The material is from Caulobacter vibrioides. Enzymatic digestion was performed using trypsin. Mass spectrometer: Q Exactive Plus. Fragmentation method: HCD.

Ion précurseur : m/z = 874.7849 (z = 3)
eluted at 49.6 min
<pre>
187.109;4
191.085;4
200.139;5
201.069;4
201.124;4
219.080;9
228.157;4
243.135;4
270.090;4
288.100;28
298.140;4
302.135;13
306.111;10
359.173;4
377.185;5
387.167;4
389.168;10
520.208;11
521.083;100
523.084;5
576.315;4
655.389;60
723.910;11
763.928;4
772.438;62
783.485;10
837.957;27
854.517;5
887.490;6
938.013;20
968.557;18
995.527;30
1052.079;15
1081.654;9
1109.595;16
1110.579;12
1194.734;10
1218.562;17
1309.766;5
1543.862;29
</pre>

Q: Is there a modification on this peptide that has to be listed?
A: No, there is none to report.

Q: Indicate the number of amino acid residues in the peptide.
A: 25 residues long.

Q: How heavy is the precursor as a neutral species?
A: The calculation (m/z − 1.00728) × 3 returns 2621.333 Da.

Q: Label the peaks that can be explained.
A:
* 187.109 = int SV
* 191.085 = a2
* 200.139 = int AK
* 201.069 = b2-H2O
* 201.124 = int TV
* 219.080 = b2
* 288.100 = b3-H2O
* 302.135 = int SVD
* 306.111 = b3
* 387.167 = b4-H2O
* 389.168 = int SSVD
* 520.208 = b5
* 576.315 = int PHDLI
* 655.389 = y7
* 723.910 = y14^2+
* 763.928 = y15-NH3^2+
* 772.438 = y15^2+
* 783.485 = y8
* 837.957 = y16^2+
* 854.517 = y9
* 887.490 = y17^2+
* 938.013 = y18^2+
* 968.557 = y10
* 995.527 = y19^2+
* 1052.079 = y20^2+
* 1081.654 = y11
* 1109.595 = y21^2+
* 1194.734 = y12
* 1309.766 = y13
* 1543.862 = y15

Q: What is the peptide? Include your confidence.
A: MSSVDIDTVMPHDLINAKPAAAAVR
Match probability: 99%
Competing matches: n/a

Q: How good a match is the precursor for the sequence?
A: From the calculated m/z, 874.7841, an error of +0.9 ppm follows.